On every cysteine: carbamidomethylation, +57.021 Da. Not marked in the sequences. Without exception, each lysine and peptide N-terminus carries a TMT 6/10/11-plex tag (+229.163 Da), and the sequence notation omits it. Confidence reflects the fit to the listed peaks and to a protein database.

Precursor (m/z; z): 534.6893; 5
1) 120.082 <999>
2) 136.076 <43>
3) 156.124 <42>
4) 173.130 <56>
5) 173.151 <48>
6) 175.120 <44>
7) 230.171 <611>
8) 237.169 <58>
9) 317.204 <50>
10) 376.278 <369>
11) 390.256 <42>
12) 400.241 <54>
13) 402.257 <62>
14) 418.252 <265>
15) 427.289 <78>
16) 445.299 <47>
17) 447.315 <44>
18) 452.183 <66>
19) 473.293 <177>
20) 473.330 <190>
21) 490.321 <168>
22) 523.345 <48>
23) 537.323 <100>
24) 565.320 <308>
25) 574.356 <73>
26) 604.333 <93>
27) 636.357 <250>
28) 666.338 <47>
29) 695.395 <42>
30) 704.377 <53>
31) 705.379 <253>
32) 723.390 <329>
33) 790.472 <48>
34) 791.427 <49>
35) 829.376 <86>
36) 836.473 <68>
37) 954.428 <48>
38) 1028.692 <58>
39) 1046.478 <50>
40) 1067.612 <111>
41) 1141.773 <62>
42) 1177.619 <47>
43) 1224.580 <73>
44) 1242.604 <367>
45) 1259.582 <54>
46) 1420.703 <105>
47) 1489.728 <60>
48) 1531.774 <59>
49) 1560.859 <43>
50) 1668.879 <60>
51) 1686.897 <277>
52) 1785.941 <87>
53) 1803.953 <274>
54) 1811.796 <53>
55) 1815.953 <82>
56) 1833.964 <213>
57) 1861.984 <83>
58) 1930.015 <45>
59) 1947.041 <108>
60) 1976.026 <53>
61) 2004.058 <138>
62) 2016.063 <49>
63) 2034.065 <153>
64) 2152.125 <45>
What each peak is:
y1 +R 175.12
y5 704.38
y15 1833.96
y16 +I 1947.04
y17 +S 2034.07
b4 636.36
b5 +S 723.39
b6 +I 836.47
y15-H2O 1815.95
y16-NH3 1930.02
y17-H2O 2016.06
b5-H2O 705.38
a5 695.40
Imm-F 120.08
intact tag 230.17
Proposed peptides:
1. TFGTSISPWVVTM[+15.9949]EALEPFRR 90%
Mods: oxidation on M13 | Formula: C119[13C]4H190N29[15N]O34S | Theoretical neutral mass: 2668.3886 Da | Bond coverage: 5 of 20 | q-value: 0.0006 | Precursor neutral mass: 2668.410 Da | Residues the ladder does not order: T1-T4, S7-L16, E17-R20

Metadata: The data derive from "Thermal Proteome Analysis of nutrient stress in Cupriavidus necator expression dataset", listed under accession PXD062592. Material from Cupriavidus necator H16 was analysed. The sample: strain: H16; material: cells. Digestion enzyme: trypsin. MS/MS acquired on Q Exactive. The software merged each recognised isotope cluster into one peak at charge 1.